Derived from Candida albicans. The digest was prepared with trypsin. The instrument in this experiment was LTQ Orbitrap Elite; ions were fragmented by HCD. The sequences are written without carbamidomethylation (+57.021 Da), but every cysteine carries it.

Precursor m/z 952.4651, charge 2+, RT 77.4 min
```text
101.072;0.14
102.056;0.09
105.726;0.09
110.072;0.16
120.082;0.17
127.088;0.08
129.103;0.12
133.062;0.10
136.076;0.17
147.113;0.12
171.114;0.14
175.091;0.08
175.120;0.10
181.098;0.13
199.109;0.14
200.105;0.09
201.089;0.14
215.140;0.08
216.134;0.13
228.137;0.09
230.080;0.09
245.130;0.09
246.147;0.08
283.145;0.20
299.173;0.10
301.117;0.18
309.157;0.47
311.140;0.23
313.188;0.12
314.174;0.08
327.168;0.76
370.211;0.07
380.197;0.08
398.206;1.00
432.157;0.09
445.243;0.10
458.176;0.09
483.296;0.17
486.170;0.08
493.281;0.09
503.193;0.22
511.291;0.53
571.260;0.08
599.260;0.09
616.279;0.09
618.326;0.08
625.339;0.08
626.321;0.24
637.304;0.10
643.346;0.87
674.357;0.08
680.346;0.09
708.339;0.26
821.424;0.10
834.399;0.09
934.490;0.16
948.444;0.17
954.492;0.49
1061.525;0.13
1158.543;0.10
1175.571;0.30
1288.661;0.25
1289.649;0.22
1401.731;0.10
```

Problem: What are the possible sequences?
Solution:
1) AMDNALINLNSEQNTQK | 0.99

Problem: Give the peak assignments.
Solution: 147.113 y1, 618.326 y5, 834.399 y7, 948.444 y8, 1061.525 y9, 1175.571 y10, 1288.661 y11, 1401.731 y12, 432.157 b4, 503.193 b5, 616.279 b6, 129.103 y1-H2O, 1158.543 y10-NH3, 486.170 b5-NH3, 599.260 b6-NH3, 175.091 a2, 101.072 imm Q, 102.056 imm E